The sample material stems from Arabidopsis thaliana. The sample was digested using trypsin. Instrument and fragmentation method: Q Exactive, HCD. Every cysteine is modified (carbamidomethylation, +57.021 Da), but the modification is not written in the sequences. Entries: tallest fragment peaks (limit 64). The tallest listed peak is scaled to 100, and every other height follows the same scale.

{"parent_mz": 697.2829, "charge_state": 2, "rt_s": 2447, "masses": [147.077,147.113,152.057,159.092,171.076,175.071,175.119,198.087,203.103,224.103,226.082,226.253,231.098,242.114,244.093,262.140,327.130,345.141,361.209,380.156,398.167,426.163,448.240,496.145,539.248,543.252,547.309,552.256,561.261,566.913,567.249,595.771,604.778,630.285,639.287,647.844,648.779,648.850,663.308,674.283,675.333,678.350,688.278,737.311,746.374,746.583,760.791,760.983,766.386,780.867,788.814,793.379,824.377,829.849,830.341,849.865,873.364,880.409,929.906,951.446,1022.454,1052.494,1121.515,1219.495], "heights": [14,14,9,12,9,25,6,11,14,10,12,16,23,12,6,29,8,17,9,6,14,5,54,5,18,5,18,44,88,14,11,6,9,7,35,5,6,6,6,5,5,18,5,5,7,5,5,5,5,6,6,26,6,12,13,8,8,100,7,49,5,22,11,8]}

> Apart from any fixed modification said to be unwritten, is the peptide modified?
Yes. Mods: phosphorylation on S3.

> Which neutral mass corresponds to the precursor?
1392.551 Da, where the mass equals 2 times (m/z − 1.00728).

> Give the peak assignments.
ion	m/z
a2	147.077
y1	147.113
b2	175.071
b3-H3PO4	244.093
y2	262.140
b4-H3PO4	345.141
y3	361.209
y4	448.240
b5-H2O	496.145
y5	547.309
y11-H3PO4++	561.261
y12-H3PO4++	604.778
y6	678.350
prec-H2O++	688.278
y7	793.379
y8	880.409
y9	951.446
y10	1052.494
y11-H3PO4	1121.515
y11	1219.495

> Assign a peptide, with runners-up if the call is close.
* SSS[Phospho]TASDMVSVDK (0.99)